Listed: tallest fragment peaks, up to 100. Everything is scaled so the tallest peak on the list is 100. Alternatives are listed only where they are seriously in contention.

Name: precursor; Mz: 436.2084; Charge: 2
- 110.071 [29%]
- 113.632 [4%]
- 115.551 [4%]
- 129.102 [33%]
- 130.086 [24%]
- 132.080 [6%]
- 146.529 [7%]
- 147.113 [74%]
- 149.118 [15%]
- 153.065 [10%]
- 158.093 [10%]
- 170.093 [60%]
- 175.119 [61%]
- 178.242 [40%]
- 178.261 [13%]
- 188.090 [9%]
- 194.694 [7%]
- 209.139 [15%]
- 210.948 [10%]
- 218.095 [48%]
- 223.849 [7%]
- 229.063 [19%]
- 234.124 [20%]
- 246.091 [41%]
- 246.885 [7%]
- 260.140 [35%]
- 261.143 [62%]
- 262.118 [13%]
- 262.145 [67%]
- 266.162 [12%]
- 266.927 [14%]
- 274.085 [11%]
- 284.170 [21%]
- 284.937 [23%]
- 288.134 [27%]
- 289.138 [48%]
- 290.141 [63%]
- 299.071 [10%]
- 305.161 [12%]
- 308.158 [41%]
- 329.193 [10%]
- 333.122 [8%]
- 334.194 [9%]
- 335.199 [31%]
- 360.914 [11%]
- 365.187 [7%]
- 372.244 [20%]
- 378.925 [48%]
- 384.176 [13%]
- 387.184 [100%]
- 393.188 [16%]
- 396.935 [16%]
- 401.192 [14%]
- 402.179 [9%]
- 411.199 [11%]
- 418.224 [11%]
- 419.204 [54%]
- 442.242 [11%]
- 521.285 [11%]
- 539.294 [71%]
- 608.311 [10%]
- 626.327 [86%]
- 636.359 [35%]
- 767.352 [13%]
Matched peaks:
147.113  y1
284.170  y2
442.242  y4
539.294  y5
626.327  y6
246.091  b2
333.122  b3
129.102  y1-H2O
130.086  y1-NH3
266.162  y2-H2O
521.285  y5-H2O
261.143  y5-H2O²⁺
608.311  y6-H2O
229.063  b2-NH3
218.095  a2
393.188  int(PSAH)
110.071  immonium H
Ranking:
1) NMSPSAHK (0.99)
PTMs: none
Calculated monoisotopic mass: 870.4018 Da
Precursor error: +0.5 ppm
Explained intensity: 35%
Cleavages seen: 5 of 7
Residues the ladder does not order: N1-M2, S5-A6

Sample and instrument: The sample is from Moorella thermoacetica ATCC 39073. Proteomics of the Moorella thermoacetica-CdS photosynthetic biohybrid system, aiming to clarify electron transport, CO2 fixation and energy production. Sample details: strain: ATCC 39073. The protein sample was treated with trypsin for digestion. Recorded with HCD fragmentation (instrument: Orbitrap Fusion Lumos).